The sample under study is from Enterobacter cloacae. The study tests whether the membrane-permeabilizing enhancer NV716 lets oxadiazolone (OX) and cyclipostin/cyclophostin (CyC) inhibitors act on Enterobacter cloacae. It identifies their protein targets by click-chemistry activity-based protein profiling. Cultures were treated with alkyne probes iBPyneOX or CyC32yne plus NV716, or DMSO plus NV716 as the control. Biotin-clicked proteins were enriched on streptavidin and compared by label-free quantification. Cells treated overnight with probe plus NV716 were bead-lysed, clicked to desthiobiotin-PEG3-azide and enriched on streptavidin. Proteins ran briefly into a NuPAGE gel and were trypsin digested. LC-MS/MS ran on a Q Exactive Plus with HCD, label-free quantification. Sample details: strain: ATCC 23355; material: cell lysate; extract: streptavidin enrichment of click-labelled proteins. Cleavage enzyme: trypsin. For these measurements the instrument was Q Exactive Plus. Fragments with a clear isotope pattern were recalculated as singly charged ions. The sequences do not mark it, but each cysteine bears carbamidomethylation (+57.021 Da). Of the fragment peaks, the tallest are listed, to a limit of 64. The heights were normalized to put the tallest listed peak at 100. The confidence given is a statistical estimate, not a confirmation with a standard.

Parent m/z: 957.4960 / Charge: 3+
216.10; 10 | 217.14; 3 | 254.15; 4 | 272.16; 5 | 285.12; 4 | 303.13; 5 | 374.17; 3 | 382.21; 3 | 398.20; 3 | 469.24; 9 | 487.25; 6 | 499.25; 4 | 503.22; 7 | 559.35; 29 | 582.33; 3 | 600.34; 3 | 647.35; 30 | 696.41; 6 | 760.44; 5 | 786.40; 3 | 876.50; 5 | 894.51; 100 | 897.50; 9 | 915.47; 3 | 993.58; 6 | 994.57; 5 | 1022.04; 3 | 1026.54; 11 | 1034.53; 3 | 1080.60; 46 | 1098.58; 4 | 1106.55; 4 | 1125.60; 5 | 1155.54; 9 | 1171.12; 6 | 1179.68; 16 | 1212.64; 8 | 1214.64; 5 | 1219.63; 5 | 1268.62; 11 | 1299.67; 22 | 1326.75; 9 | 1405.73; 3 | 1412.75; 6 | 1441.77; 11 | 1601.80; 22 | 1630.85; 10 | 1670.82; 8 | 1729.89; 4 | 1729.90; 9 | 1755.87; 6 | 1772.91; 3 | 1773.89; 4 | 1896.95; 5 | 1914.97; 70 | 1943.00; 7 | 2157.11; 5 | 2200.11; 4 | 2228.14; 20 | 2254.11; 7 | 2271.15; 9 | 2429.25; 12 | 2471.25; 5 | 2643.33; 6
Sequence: ALSQSLADVNVK[Carbamyl]CDFVSVPTHPTITK
P(correct): 0.90
PTMs: carbamylation on K12
Chemical formula: C125H204N34O41S
Precursor mass error: +0.6 ppm
Backbone bonds with an ion: 16 of 25
Precursor neutral mass: 2869.466 Da
Peak assignments: 216.10 int(SQ), 254.15 b3-18, 272.16 b3, 285.12 int(SQS-18), 303.13 int(SQS), 382.21 b4-18, 469.24 b5-18, 487.25 b5, 559.35 y5, 582.33 b6-18, 600.34 b6, 647.35 int(PTHPTI), 696.41 y6, 786.40 b8, 876.50 y8-18, 894.51 y8, 993.58 y9, 1034.53 y18-17(2+), 1080.60 y10, 1098.58 b11, 1179.68 y11, 1326.75 y12, 1441.77 y13, 1601.80 y14, 1755.87 y15-17, 1772.91 y15, 2200.11 y19, 2254.11 y20-17, 2271.15 y20, 2471.25 y22